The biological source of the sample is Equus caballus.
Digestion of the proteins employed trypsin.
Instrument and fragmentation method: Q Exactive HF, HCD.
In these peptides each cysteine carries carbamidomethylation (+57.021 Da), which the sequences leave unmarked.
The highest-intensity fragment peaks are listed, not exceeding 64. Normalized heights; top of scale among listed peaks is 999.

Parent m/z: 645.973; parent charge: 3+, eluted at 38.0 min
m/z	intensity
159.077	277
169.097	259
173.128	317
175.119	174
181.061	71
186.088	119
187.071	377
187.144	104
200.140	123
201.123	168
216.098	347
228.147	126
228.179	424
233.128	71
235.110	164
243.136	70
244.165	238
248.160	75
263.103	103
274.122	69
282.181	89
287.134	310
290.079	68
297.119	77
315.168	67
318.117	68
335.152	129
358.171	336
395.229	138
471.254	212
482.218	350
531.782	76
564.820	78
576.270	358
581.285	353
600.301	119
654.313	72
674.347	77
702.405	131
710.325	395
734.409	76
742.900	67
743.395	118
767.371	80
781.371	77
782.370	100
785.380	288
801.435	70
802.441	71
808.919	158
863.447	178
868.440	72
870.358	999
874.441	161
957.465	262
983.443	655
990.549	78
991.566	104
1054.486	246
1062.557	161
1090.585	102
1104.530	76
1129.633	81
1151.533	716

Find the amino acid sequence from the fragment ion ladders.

The precursor's neutral mass is 1934.897 Da, given m/z 645.973 and charge 3+.

y series from the C-terminal end, starting value H2O + H+ (19.018):
y1 175.119: +156.101 = R
y2 335.152: +160.033 = C(+57.02)
y3 482.218: +147.066 = F
y4 581.285: +99.067 = V
y5 710.325: +129.040 = E
y6 870.358: +160.033 = C(+57.02)
y7 983.443: +113.085 = L/I
y8 1054.486: +71.043 = A
y9 1151.533: +97.047 = P
Last y -> MH+ (whole peptide): 784.37 = a stretch that the mass alone does not identify

b ladder as read from the N-terminus, with a proton (1.007) as the base:
b2 216.098: +215.091 = possibly N + T, or Q + S
b3 287.134: +71.036 = A
b4 358.171: +71.037 = A
b5 471.254: +113.083 = L/I
b6 600.301: +129.047 = E
b8 785.380: +185.079 = possibly A + N, or G + Q

These steps get as far as (215.091 Da)AALE(185.079 Da)PALCEVFCR, leaving the gaps open. Mass does not tell L from I, so L stands for either.

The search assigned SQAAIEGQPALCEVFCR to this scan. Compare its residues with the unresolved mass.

The gap of 215.091 is SQ, calculated 215.091.
The gap of 185.079 is GQ, calculated 185.080.
Calculated mass 1934.898 Da; observed 1934.897 Da.

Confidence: 99%
Assignments: y(1) at 175.119; y(2) at 335.152; y(3) at 482.218; y(4) at 581.285; y(5) at 710.325; y(6) at 870.358; y(7) at 983.443; y(8) at 1054.486; y(9) at 1151.533; y(9)(2+) at 576.270; b(2) at 216.098; b(3) at 287.134; b(4) at 358.171; b(5) at 471.254; b(6) at 600.301; b(8) at 785.380; b(8)-18 at 767.371; EG-28 internal at 159.077; PA internal at 169.097; GQ internal at 186.088; EG internal at 187.071; IE internal at 243.136; LC internal at 274.122; PAL internal at 282.181; CE internal at 290.079